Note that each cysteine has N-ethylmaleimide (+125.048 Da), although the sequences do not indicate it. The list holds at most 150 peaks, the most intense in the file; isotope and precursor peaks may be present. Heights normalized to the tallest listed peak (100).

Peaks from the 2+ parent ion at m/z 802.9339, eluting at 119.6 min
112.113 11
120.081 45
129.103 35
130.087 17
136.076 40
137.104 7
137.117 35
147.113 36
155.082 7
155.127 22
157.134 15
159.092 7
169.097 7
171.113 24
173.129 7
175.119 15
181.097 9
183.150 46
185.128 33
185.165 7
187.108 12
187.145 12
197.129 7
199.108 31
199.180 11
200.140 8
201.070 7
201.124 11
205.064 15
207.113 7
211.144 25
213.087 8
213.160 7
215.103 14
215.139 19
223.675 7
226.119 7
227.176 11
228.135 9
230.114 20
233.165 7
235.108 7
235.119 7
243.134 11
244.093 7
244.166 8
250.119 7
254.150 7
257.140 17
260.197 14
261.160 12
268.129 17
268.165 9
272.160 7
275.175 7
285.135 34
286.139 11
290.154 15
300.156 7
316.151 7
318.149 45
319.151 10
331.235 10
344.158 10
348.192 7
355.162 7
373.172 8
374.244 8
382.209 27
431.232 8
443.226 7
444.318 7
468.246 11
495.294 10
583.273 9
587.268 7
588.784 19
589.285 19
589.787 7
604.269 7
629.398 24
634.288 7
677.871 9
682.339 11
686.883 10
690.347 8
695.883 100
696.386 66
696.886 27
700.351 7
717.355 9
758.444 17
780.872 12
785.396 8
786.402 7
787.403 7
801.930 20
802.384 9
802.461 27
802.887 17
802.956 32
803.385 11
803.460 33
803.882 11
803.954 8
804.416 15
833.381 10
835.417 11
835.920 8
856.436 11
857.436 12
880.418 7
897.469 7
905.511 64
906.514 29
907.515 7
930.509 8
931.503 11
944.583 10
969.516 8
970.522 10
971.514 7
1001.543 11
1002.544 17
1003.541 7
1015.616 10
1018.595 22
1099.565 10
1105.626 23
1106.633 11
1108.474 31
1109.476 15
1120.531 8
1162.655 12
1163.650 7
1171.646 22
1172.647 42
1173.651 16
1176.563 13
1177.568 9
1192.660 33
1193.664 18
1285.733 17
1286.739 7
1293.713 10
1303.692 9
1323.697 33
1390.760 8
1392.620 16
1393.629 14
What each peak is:
147.113	y1 +K
260.197	y2 +I
331.235	y3 +A
444.318	y4 +L
629.398	y6 +GQ
758.444	y7 +E
905.511	y8 +F
1018.595	y9 +I
1105.626	y10 +S
1192.660	y11 +S
1293.713	y12 +T
1390.760	y13 +P
695.883	y13²⁺
215.103	b2 +VD
587.268	b6
700.351	b7 +I
129.103	y1-H2O
130.087	y1-NH3
686.883	y13-H2O²⁺
682.339	b7-H2O
187.108	a2
268.129	int. PTS-H2O
286.139	int. PTS
348.192	int. SIF
373.172	int. PTSS
120.081	Imm-F
696.386	y13²⁺ iso1
696.886	y13²⁺ iso2
906.514	y8 iso1
907.515	y8 iso2
1106.633	y10 iso1
1193.664	y11 iso1
Possible sequences:
1. VDPTSSIFEGQLAIK (prob. 0.99)
Mods: none
Molecular formula: C72H117N17O24
Intensity explained: 31%
Backbone bonds with an ion: 12 of 14

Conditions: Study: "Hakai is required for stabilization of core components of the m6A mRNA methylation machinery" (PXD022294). Taxon: Drosophila melanogaster. Sample conditions: strain: S2R+; material: cells; silac mix: Hakai knockdown (heavy) vs lacZ control knockdown (light), forward. Protease: trypsin. Note that the data were acquired on Q Exactive Plus with HCD fragmentation.